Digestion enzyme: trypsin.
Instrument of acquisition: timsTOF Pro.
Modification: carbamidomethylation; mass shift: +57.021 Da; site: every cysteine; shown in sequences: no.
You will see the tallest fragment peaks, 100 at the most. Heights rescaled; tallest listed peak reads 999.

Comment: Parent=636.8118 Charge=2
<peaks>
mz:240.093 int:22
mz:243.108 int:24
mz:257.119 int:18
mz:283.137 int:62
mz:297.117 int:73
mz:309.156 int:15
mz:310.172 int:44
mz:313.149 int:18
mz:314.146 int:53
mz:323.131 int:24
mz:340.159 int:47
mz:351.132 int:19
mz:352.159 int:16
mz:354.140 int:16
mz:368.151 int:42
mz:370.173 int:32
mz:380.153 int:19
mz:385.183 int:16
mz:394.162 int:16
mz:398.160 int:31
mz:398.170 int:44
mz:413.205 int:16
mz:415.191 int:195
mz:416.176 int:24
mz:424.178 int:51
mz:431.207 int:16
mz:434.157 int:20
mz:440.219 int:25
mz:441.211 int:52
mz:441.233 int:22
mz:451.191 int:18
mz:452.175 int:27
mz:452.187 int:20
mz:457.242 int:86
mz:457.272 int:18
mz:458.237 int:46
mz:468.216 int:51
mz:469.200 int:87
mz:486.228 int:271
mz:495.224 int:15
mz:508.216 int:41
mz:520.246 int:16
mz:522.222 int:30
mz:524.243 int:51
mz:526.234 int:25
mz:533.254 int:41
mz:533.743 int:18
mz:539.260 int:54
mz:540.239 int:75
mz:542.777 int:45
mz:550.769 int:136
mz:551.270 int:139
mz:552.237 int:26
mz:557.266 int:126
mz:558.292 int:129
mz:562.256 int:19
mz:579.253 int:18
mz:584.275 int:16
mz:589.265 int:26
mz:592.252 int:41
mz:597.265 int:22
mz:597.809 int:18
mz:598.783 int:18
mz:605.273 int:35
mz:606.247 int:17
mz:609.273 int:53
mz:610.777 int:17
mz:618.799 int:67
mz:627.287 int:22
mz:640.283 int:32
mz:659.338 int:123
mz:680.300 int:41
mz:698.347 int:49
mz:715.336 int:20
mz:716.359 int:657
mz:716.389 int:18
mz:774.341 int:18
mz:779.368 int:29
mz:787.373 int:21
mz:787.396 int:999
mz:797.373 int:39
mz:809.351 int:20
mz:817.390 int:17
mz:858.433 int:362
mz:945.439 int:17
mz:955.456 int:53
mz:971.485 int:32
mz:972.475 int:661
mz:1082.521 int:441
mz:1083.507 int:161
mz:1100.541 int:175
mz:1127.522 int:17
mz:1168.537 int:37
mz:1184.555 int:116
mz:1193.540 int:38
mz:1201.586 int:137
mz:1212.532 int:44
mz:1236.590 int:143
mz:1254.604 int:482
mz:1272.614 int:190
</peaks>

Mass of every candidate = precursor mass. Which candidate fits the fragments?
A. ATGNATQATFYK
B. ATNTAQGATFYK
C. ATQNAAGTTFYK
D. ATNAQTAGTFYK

Option C. Ion types: b and y; matched: 9 for A, 7 for B, 15 for C and 10 for D.

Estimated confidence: very high, 99%
Fragment assignments:
ion	m/z
y7	787.396
y9	972.475
y6	716.359
y10-H2O	1082.521
y8	858.433
b5	486.228
b4	415.191
prec	1272.614
y10	1100.541
y10-NH3	1083.507
y10^2 13C	551.270
y11	1201.586
y10^2	550.769
y4	558.292
b6	557.266
y5	659.338
y11-NH3	1184.555
b5-NH3	469.200
y3	457.242
b6-NH3	540.239
b3-H2O	283.137
b6-H2O	539.260
QNA internal	314.146
y9-NH3	955.456
b5-H2O	468.216
y6-H2O	698.347
a5	458.237
b4-NH3	398.170
y2	310.172
y3-NH3	440.219
QN internal	243.108
b7-NH3	597.265
b8	715.336
b10-H2O	945.439
QNAA internal	385.183